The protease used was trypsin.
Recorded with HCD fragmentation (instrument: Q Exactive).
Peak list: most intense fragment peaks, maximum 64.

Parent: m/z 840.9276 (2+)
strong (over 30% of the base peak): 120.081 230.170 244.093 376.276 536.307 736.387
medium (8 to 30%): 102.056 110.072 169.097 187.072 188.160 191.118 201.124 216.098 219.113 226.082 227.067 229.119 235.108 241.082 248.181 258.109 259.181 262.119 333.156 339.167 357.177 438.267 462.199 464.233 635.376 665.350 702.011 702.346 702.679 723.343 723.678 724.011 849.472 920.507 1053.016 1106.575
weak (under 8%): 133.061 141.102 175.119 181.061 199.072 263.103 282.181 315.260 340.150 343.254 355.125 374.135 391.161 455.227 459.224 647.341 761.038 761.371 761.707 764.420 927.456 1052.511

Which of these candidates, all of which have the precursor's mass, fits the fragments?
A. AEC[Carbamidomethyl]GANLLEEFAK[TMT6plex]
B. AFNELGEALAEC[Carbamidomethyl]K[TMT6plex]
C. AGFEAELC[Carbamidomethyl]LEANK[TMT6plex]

B; AFNELGEALAEC[Carbamidomethyl]K[TMT6plex].

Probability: 0.99
Ion assignments:
376.276: y1
536.307: y2
665.350: y3
736.387: y4
849.472: y5
920.507: y6
1106.575: y8
219.113: b2
333.156: b3
462.199: b4
647.341: y3-H2O
927.456: b9-H2O
191.118: a2
258.109: internal GEA
339.167: internal NEL-H2O
357.177: internal NEL
391.161: internal FNE
102.056: imm(E)
120.081: imm(F)
230.170: intact tag